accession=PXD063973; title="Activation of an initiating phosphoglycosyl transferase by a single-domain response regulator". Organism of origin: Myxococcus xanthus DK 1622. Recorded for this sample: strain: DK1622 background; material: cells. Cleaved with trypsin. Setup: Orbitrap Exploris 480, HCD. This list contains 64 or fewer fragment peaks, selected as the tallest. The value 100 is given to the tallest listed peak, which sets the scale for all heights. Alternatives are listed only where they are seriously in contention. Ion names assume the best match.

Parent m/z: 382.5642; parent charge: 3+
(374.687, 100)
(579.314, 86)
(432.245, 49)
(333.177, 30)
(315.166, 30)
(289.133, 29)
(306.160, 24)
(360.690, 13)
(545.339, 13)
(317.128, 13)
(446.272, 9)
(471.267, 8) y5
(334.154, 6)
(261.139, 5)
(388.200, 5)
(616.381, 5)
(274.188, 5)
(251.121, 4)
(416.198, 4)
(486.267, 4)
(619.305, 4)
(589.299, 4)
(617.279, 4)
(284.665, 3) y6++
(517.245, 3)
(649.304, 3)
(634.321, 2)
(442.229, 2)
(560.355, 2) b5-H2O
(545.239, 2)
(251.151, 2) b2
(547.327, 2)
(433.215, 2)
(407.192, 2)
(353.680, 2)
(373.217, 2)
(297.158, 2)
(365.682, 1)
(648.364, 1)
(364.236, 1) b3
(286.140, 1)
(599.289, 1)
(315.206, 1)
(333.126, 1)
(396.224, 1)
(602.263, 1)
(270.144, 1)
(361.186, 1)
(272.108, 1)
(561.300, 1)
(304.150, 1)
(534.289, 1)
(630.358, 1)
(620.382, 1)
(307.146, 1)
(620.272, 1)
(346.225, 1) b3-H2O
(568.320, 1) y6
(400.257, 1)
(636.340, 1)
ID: HLLLTPPAGAR (0.90)
Molecular formula: C52H88N16O13
Cleavages seen: 4 of 10
Protein match: S1 RNA binding domain protein (MXAN_1391, Q1DCH5)
Residues: 309-319